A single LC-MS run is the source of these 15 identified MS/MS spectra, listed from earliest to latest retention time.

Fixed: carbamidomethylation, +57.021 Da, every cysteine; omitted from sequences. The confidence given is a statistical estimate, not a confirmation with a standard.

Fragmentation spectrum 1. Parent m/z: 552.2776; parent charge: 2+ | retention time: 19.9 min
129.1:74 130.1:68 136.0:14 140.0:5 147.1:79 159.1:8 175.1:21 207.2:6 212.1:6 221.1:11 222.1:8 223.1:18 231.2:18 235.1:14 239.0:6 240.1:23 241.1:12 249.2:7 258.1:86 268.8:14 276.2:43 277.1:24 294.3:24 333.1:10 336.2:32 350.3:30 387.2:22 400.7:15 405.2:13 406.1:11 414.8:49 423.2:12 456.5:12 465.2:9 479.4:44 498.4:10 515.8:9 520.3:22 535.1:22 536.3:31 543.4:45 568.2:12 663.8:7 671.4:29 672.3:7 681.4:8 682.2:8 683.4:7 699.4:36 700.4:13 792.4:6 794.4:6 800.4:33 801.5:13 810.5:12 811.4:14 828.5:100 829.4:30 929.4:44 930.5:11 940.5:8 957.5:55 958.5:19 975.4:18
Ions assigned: 147.1 -> y1; 276.2 -> y2; 568.2 -> y4; 681.4 -> y5; 810.5 -> y6; 294.3 -> b2; 423.2 -> b3; 536.3 -> b4; 699.4 -> b5; 350.3 -> b5(2+); 828.5 -> b6; 414.8 -> b6(2+); 957.5 -> b7; 479.4 -> b7(2+); 129.1 -> y1-H2O; 258.1 -> y2-H2O; 387.2 -> y3-H2O; 792.4 -> y6-H2O; 811.4 -> b6-NH3; 940.5 -> b7-NH3; 671.4 -> a5; 405.2 -> y3 or b3-H2O; 543.4 -> p-H2O(2+); 136.0 -> Imm-Y; 700.4 -> b5 isotope; 829.4 -> b6 isotope; 958.5 -> b7 isotope
Best hit: HRELYEEK
ID confidence: 0.99
Next best: n/a
Error: -0.1 ppm

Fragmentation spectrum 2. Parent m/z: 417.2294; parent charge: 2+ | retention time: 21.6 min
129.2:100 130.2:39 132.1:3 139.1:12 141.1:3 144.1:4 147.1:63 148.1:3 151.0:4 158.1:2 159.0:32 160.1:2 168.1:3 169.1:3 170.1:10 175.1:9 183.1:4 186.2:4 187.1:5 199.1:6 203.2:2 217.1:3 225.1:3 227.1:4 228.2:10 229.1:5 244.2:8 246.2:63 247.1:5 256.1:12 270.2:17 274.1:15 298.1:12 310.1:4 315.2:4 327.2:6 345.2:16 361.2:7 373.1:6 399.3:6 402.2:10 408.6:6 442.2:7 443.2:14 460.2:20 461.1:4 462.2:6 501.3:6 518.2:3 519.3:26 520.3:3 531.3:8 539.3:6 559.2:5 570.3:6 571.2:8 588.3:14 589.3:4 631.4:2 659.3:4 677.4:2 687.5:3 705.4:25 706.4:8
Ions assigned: 147.1 -> y1; 246.2 -> y2; 361.2 -> y3; 462.2 -> y4; 519.3 -> y5; 705.4 -> y6; 315.2 -> b2; 588.3 -> b5; 129.2 -> y1-H2O; 228.2 -> y2-H2O; 501.3 -> y5-H2O; 298.1 -> b2-NH3; 570.3 -> b5-H2O; 571.2 -> b5-NH3; 659.3 -> a6; 159.0 -> Imm-W; 520.3 -> y5 isotope; 589.3 -> b5 isotope; 706.4 -> y6 isotope
Best hit: KWGTDVK
ID confidence: 0.99
Next best: n/a
Error: -0.1 ppm

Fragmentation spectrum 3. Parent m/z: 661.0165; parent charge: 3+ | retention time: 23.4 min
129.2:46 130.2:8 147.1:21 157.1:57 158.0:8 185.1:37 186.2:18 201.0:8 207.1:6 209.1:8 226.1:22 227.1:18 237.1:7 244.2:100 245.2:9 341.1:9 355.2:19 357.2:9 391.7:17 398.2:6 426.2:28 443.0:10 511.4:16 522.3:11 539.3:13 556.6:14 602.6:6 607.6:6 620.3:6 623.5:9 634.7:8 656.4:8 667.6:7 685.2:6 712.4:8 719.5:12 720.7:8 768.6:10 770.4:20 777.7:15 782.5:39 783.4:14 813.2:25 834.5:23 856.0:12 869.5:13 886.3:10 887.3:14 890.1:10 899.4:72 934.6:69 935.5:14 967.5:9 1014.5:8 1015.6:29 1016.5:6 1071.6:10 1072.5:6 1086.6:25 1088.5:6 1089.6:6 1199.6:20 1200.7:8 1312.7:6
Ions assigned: 147.1 -> y1; 244.2 -> y2; 357.2 -> y3; 782.5 -> y7; 391.7 -> y7(2+); 967.5 -> y9; 719.5 -> y13(2+); 834.5 -> y15(2+); 899.4 -> y16(2+); 934.6 -> y17(2+); 623.5 -> y17(3+); 185.1 -> b2; 1014.5 -> b9; 1071.6 -> b10; 1199.6 -> b11; 777.7 -> b14(2+); 813.2 -> b15(2+); 869.5 -> b16(2+); 129.2 -> y1-H2O; 226.1 -> y2-H2O; 890.1 -> y16-H2O(2+); 768.6 -> b14-H2O(2+); 157.1 -> a2; 783.4 -> y7 isotope; 1072.5 -> b10 isotope; 1200.7 -> b11 isotope
Best hit: IAEETARNEGKPEQALPK
ID confidence: 0.99
Next best: n/a
Error: +0.0 ppm

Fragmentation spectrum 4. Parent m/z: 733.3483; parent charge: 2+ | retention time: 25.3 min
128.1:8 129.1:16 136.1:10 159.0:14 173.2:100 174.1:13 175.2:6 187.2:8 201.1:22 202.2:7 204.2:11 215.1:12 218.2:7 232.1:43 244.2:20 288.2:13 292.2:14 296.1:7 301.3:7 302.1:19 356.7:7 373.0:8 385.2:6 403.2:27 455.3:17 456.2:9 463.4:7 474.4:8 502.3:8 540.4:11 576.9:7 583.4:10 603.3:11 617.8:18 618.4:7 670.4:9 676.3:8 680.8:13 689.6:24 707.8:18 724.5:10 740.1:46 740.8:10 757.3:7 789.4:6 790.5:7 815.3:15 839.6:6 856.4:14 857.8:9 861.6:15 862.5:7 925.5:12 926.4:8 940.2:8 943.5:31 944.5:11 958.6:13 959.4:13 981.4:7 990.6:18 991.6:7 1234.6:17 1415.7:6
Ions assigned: 244.2 -> y2; 455.3 -> y4; 583.4 -> y5; 670.4 -> y6; 856.4 -> y7; 943.5 -> y8; 1234.6 -> y10; 617.8 -> y10(2+); 232.1 -> b2; 129.1 -> y1-H2O; 839.6 -> y7-NH3; 925.5 -> y8-H2O; 463.4 -> y8-H2O(2+); 204.2 -> a2; 724.5 -> p-H2O(2+); 136.1 -> Imm-Y; 159.0 -> Imm-W; 926.4 -> y8-H2O isotope; 944.5 -> y8 isotope
Best hit: ACYQSWSKPNPK
ID confidence: 0.99
Next best: n/a
Error: +0.0 ppm

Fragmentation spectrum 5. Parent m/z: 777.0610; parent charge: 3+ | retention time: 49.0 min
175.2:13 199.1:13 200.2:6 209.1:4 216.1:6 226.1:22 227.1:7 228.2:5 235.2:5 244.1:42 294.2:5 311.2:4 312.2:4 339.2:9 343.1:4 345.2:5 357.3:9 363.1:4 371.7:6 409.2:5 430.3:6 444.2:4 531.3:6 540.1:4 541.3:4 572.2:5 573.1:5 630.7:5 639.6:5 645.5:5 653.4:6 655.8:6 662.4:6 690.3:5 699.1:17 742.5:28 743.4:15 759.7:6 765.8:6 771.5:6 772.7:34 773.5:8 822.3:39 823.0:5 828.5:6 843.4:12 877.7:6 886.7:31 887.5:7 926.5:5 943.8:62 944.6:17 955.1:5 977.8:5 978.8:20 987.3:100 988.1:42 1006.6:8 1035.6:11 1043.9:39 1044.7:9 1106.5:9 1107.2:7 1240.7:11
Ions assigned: 175.2 -> y1; 430.3 -> y4; 531.3 -> y5; 645.5 -> y6; 742.5 -> y7; 1006.6 -> y9; 1240.7 -> y11; 699.1 -> y12(2+); 772.7 -> y13(2+); 822.3 -> y14(2+); 886.7 -> y15(2+); 943.8 -> y16(2+); 987.3 -> y17(2+); 1043.9 -> y18(2+); 244.1 -> b2; 357.3 -> b3; 444.2 -> b4; 662.4 -> b11(2+); 226.1 -> b2-H2O; 339.2 -> b3-H2O; 541.3 -> b5-NH3; 653.4 -> b11-H2O(2+); 743.4 -> y7 isotope
Best hit: ENLSNEVFRPHYTPNTAIAR
ID confidence: 0.99
Next best: n/a
Error: +0.0 ppm

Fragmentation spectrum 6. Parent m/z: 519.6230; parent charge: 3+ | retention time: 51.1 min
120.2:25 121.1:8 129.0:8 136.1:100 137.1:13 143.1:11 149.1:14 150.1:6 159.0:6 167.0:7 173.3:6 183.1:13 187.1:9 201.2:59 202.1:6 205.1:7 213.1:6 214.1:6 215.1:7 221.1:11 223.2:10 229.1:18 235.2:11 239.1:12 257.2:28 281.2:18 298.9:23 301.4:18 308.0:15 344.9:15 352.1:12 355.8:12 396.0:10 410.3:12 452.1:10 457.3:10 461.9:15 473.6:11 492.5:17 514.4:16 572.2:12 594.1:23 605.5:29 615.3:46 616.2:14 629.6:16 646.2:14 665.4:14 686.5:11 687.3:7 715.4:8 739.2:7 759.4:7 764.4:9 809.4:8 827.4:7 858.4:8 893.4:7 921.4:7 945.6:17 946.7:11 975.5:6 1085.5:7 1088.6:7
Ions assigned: 301.4 -> y3; 646.2 -> y6; 759.4 -> y7; 858.4 -> y8; 945.6 -> y9; 473.6 -> y9(2+); 594.1 -> y12(2+); 629.6 -> y13(2+); 665.4 -> y14(2+); 229.1 -> b2; 201.2 -> a2; 946.7 -> y9 isotope
Best hit: DLAAAGISVLHAHGPK
ID confidence: 0.99
Next best: n/a
Error: +0.1 ppm

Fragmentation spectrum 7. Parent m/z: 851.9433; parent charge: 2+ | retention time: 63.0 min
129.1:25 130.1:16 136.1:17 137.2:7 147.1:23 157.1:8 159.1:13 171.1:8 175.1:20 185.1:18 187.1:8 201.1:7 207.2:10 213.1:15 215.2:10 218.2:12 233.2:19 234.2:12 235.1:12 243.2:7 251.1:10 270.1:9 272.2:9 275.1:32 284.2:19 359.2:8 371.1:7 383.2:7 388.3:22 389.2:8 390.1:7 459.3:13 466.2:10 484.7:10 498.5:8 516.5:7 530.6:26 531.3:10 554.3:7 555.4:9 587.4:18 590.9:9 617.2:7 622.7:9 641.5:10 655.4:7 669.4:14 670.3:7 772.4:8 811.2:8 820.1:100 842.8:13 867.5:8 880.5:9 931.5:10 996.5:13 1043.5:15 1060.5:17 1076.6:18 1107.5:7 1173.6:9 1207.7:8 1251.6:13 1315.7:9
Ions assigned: 147.1 -> y1; 218.2 -> y2; 275.1 -> y3; 388.3 -> y4; 459.3 -> y5; 772.4 -> y8; 272.2 -> b2; 371.1 -> b3; 669.4 -> b6; 931.5 -> b8; 466.2 -> b8(2+); 1060.5 -> b9; 1173.6 -> b10; 587.4 -> b10(2+); 1315.7 -> b12; 201.1 -> y2-NH3; 1043.5 -> b9-NH3; 129.1 -> a1 or y1-H2O; 389.2 -> y4 isotope; 670.3 -> b6 isotope
Best hit: RDVNAIM(ox)DEIAAIGAK
ID confidence: 0.99
Next best: n/a
Error: +0.0 ppm

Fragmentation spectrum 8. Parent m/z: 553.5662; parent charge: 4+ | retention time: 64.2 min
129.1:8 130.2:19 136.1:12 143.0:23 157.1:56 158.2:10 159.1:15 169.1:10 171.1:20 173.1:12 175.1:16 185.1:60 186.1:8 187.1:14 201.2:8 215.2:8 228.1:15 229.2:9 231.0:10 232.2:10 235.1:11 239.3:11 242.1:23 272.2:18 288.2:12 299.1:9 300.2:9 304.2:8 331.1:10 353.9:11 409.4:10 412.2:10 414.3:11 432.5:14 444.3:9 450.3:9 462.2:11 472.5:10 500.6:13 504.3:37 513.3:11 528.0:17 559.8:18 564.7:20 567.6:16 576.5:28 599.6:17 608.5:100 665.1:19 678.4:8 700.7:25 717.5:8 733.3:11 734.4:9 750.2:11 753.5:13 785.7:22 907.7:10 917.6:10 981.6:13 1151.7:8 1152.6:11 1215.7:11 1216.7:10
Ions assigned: 175.1 -> y1; 272.2 -> y2; 409.4 -> y3; 678.4 -> y6; 981.6 -> y9; 559.8 -> y10(2+); 1215.7 -> y11; 608.5 -> y11(2+); 665.1 -> y12(2+); 700.7 -> y13(2+); 750.2 -> y14(2+); 500.6 -> y14(3+); 785.7 -> y15(2+); 185.1 -> b2; 472.5 -> b5; 157.1 -> a2 or y1-H2O; 1216.7 -> y11 isotope
Best hit: ALVSTGIAVAIPHGM(ox)VGLVHPR
ID confidence: 0.99
Next best: n/a
Error: -0.0 ppm

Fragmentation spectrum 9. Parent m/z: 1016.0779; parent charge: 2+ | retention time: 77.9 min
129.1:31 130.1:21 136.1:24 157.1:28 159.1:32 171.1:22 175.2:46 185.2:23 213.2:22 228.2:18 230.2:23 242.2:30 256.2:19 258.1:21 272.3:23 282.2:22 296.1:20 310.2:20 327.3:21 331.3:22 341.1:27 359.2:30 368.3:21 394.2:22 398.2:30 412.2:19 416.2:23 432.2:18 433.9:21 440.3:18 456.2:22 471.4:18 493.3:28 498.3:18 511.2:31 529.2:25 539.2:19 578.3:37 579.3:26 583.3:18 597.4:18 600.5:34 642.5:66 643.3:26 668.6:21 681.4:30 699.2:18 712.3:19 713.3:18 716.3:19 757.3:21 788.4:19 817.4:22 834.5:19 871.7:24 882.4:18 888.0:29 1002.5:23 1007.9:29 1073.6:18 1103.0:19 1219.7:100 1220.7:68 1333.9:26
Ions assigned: 331.3 -> y3; 432.2 -> y4; 642.5 -> y6; 757.3 -> y7; 1219.7 -> y11; 157.1 -> b2; 529.2 -> b6; 699.2 -> b8; 440.3 -> b5-H2O; 511.2 -> b6-H2O; 681.4 -> b8-H2O; 129.1 -> a2; 242.2 -> a3; 643.3 -> y6 isotope; 1220.7 -> y11 isotope
Best hit: VGLSTAVALPVEHDPITLAK
ID confidence: 0.90
Next best: n/a
Error: +0.0 ppm

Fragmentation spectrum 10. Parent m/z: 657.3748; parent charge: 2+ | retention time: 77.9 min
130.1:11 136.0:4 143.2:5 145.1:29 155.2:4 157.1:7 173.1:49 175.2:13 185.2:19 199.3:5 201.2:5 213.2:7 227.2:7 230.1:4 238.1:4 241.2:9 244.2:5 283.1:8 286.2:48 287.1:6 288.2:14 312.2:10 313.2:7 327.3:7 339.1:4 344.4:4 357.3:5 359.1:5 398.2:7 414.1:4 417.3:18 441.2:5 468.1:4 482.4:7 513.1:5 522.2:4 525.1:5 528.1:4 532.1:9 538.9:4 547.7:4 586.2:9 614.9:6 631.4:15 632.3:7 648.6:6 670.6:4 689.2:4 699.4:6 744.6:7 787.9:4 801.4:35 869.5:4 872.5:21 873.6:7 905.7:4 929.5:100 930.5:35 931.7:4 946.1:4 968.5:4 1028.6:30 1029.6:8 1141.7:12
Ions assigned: 175.2 -> y1; 288.2 -> y2; 417.3 -> y3; 532.1 -> y4; 631.4 -> y5; 801.4 -> y7; 872.5 -> y8; 929.5 -> y9; 1028.6 -> y10; 1141.7 -> y11; 173.1 -> b2; 286.2 -> b3; 157.1 -> y1-H2O; 155.2 -> b2-H2O; 145.1 -> a2; 357.3 -> a4; 869.5 -> a10; 632.3 -> y5 isotope; 873.6 -> y8 isotope; 930.5 -> y9 isotope; 1029.6 -> y10 isotope
Best hit: TALVGAGLVDELR
ID confidence: 0.99
Next best: n/a
Error: -0.0 ppm

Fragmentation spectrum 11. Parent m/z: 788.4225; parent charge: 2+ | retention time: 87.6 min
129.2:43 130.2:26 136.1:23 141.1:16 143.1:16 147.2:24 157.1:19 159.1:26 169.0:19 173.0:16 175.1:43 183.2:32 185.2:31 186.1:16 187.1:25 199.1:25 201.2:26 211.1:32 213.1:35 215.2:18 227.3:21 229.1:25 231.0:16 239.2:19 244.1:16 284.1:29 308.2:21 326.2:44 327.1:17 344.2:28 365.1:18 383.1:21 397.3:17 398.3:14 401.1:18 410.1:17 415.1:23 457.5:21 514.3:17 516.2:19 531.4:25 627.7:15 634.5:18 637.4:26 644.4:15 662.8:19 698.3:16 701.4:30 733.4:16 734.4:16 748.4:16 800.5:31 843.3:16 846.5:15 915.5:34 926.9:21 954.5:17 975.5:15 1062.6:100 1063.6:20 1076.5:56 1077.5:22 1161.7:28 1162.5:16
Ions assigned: 175.1 -> y1; 531.4 -> y5; 644.4 -> y6; 701.4 -> y7; 800.5 -> y8; 915.5 -> y9; 1062.6 -> y10; 1161.7 -> y11; 231.0 -> b2; 344.2 -> b3; 415.1 -> b4; 514.3 -> b5; 157.1 -> y1-H2O; 213.1 -> b2-H2O; 326.2 -> b3-H2O; 748.4 -> a7; 1063.6 -> y10 isotope; 1162.5 -> y11 isotope
Best hit: ETLAVFDVGISPTAR
ID confidence: 0.99
Next best: n/a
Error: +0.0 ppm

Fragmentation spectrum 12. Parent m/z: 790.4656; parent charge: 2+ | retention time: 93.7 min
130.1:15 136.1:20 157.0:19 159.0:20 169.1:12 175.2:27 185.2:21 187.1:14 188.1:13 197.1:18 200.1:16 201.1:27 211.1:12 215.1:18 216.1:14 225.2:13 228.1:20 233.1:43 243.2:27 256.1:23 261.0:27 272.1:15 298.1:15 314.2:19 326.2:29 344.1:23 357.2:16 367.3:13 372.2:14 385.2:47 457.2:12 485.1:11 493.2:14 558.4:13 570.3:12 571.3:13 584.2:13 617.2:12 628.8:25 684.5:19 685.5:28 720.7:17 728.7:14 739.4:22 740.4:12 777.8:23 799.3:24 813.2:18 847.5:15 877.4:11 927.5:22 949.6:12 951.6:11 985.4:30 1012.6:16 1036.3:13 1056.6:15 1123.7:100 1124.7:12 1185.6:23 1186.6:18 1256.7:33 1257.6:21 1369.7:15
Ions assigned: 175.2 -> y1; 739.4 -> y7; 927.5 -> y9; 1123.7 -> y11; 215.1 -> b2; 344.1 -> b3; 457.2 -> b4; 157.0 -> y1-H2O; 256.1 -> y2-H2O; 197.1 -> b2-H2O; 326.2 -> b3-H2O; 187.1 -> a2; 740.4 -> y7 isotope; 1124.7 -> y11 isotope
Best hit: LTELPVGMPVAVVVR
ID confidence: 0.90
Next best: n/a
Error: -0.1 ppm

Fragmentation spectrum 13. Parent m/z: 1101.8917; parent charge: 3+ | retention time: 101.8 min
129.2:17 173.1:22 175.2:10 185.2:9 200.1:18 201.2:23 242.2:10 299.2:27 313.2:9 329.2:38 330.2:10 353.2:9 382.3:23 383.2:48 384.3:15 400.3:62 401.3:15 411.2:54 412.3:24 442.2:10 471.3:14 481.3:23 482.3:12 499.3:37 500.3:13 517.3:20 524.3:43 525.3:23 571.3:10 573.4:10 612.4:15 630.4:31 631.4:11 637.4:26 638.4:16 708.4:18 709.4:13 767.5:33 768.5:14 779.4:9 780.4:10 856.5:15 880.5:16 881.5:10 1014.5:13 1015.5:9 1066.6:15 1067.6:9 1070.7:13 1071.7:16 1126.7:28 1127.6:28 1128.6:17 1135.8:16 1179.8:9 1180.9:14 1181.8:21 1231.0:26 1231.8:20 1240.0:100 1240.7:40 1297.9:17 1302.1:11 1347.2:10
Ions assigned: 175.2 -> y1; 573.4 -> y5; 630.4 -> y6; 767.5 -> y7; 880.5 -> y8; 1066.6 -> y9; 1179.8 -> y10; 1240.0 -> y24(2+); 201.2 -> b2; 329.2 -> b3; 400.3 -> b4; 499.3 -> b5; 612.4 -> b6; 442.2 -> y4-NH3; 382.3 -> b4-H2O; 383.2 -> b4-NH3; 481.3 -> b5-H2O; 471.3 -> a5; 173.1 -> a2 or y3(2+); 384.3 -> b4-NH3 isotope; 401.3 -> b4 isotope; 500.3 -> b5 isotope; 631.4 -> y6 isotope; 768.5 -> y7 isotope; 881.5 -> y8 isotope; 1067.6 -> y9 isotope
Best hit: SLQAVIVDPGTGEELGDGTVGEIWLHGNNIGR
ID confidence: 0.90
Next best: n/a
Error: +0.0 ppm

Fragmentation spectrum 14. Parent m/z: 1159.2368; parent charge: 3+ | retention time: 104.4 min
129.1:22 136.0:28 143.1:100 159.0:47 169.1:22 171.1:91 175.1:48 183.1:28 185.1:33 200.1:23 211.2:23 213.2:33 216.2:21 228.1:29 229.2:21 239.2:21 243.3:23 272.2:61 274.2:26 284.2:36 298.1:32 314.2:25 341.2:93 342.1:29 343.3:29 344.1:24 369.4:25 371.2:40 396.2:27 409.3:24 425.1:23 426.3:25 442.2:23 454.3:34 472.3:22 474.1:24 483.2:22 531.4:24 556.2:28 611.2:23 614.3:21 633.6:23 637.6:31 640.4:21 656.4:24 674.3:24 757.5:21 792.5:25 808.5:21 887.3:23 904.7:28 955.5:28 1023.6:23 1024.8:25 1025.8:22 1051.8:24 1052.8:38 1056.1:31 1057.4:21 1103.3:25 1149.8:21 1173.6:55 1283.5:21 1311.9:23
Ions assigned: 808.5 -> y6; 955.5 -> y7; 171.1 -> b2; 284.2 -> b3; 341.2 -> b4; 454.3 -> b5; 129.1 -> y1-H2O; 143.1 -> a2; 426.3 -> a5; 136.0 -> Imm-Y; 159.0 -> Imm-W
Best hit: AVLGLGTGWFELEHDQLGYEFGTFTQRFEK
ID confidence: 0.90
Next best: n/a
Error: +0.0 ppm

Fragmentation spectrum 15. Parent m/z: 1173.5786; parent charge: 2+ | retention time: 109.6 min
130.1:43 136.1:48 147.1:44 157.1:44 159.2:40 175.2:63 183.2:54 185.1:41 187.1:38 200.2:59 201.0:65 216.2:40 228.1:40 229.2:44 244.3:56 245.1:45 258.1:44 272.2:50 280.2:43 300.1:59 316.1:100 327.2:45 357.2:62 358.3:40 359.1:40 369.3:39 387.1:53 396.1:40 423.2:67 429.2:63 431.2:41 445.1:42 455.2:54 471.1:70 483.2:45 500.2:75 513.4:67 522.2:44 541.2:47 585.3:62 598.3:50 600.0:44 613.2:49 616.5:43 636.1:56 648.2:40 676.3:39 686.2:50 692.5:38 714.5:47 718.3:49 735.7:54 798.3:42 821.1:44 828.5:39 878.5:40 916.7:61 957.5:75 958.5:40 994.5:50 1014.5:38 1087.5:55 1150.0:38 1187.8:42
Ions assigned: 147.1 -> y1; 423.2 -> y3; 522.2 -> y4; 798.3 -> y6; 1014.5 -> y8; 185.1 -> b2; 300.1 -> b3; 429.2 -> b4; 500.2 -> b5; 718.3 -> b7; 157.1 -> a2; 272.2 -> a3; 136.1 -> Imm-Y
Best hit: LADEAFALGGQTSAESYLVFEK
ID confidence: 0.90
Next best: n/a
Error: -0.0 ppm

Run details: Sample species: Mycolicibacterium smegmatis. The sample: material: whole cells; medium: Middlebrook 7H9; time: mid-exponential phase (OD600 0.8); genotype: nagA deletion mutant. Protease for the digest: trypsin. The spectra were recorded on Orbitrap Fusion. Fragment m/z values are accurate only to about 0.5.